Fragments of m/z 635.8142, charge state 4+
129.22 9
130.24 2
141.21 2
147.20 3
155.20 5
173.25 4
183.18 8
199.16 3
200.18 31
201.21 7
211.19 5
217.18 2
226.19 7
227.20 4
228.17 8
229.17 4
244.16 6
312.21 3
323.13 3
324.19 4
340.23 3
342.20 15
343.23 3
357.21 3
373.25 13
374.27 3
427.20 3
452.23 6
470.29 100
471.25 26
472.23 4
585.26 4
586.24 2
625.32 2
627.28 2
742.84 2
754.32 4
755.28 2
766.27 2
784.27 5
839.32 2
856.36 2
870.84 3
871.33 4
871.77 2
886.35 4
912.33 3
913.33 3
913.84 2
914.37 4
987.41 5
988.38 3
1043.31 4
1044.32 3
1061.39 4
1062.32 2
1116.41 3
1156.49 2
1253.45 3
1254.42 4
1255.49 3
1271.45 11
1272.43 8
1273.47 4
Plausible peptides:
* NLESIDKPIYNHETGMIDPPEK, very high
PTMs: none | Elemental formula: C111H174N28O38S | Theoretical neutral mass: 2539.2265 Da | Bond coverage: 10 of 21 | Protein: phosphoribulokinase (Tery_3654, Q10YF7) | Position in protein: 79-100 | Species: Trichodesmium erythraeum
Peak annotations: 147.20 = y1; 373.25 = y3; 470.29 = y4; 585.26 = y5; 987.41 = y9; 627.28 = y11++; 870.84 = y15++; 228.17 = b2; 357.21 = b3; 856.36 = b15++; 129.22 = y1-H2O; 452.23 = y4-H2O; 211.19 = b2-NH3; 340.23 = b3-NH3; 427.20 = b4-NH3; 200.18 = a2; 374.27 = y3 iso1; 471.25 = y4 iso1; 586.24 = y5 iso1; 988.38 = y9 iso1

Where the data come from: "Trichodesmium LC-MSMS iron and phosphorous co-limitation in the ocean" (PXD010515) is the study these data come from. Derived from Trichodesmium erythraeum IMS101. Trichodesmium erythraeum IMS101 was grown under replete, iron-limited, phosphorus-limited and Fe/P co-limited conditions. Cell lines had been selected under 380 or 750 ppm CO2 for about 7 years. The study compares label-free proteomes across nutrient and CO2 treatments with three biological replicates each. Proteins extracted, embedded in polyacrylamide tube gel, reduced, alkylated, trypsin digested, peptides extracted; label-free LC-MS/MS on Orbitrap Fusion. Conditions of this sample: strain: IMS101. The protease used was trypsin. The spectra were recorded on Orbitrap Fusion. Fragments were measured at unit resolution, so match them within 0.5 m/z.